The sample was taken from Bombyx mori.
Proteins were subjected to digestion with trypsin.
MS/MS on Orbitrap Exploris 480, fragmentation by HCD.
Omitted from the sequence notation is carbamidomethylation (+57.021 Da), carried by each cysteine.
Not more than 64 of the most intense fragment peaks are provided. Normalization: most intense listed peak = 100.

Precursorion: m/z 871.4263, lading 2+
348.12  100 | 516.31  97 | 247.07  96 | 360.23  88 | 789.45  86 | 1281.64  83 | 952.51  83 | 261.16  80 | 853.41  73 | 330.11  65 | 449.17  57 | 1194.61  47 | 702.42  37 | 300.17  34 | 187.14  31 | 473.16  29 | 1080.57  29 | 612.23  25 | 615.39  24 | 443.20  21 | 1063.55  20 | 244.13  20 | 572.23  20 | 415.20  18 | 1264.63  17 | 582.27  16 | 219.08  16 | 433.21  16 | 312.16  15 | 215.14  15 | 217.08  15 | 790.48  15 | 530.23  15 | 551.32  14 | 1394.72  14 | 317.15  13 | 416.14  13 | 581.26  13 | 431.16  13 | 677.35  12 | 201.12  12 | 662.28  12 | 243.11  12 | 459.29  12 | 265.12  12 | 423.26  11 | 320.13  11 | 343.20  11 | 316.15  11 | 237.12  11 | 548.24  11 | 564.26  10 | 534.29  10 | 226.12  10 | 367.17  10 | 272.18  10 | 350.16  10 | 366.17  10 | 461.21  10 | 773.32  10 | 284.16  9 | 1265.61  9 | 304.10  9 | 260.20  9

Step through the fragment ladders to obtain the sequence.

Converting the precursor at m/z 871.4263 (2+) to neutral mass gives 1740.838 Da.

y series, read from the C-terminus, beginning at water plus a proton (19.018):
y2 261.16: +242.14 = tentatively E + L/I, or K + N, order unknown
y3 360.23: +99.07 = V
y4 459.29: +99.06 = V
y5 516.31: +57.02 = G
y6 615.39: +99.08 = V
y7 702.42: +87.03 = S
y8 789.45: +87.03 = S
y9 952.51: +163.06 = Y
y10 1080.57: +128.06 = Q
y11 1194.61: +114.04 = N
y12 1281.64: +87.03 = S
y13 1394.72: +113.08 = L/I
MH+ exceeds the last y ion by 347.13, corresponding to a gap, left open

b series, read from the N-terminus, starting from a proton (1.007):
b2 247.07: +246.06 = tentatively D + M, order unknown
b3 348.12: +101.05 = T
b4 461.21: +113.09 = L/I
b5 548.24: +87.03 = S
b6 662.28: +114.04 = N

That gives (246.06 Da)TLSNQYSSVGVV(242.14 Da); these steps do not settle the rest. L stands for leucine or isoleucine, which have the same mass.

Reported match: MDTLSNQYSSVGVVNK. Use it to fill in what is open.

- MD: calculated 246.067, observed 246.06
- NK: calculated 242.138, observed 242.14
Total: 1740.835 Da calculated, 1740.838 Da from the precursor.

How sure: 0.99
Ions assigned: b3 (348.12) | y5 (516.31) | b2 (247.07) | y3 (360.23) | y8 (789.45) | y12 (1281.64) | y9 (952.51) | y2 (261.16) | b3-H2O (330.11) | y11 (1194.61) | y7 (702.42) | int(TL-CO) (187.14) | y10 (1080.57) | y6 (615.39) | b4-H2O (443.20) | y10-NH3 (1063.55) | y2-NH3 (244.13) | a2 (219.08) | a4 (433.21) | int(TL) (215.14) | int(DT) (217.08) | b5-H2O (530.23) | y13 (1394.72) | int(LS) (201.12) | b6 (662.28) | int(NQ) (243.11) | y4 (459.29) | a3 (320.13) | y3-NH3 (343.20) | b5 (548.24) | b4 (461.21) | b7-NH3 (773.32)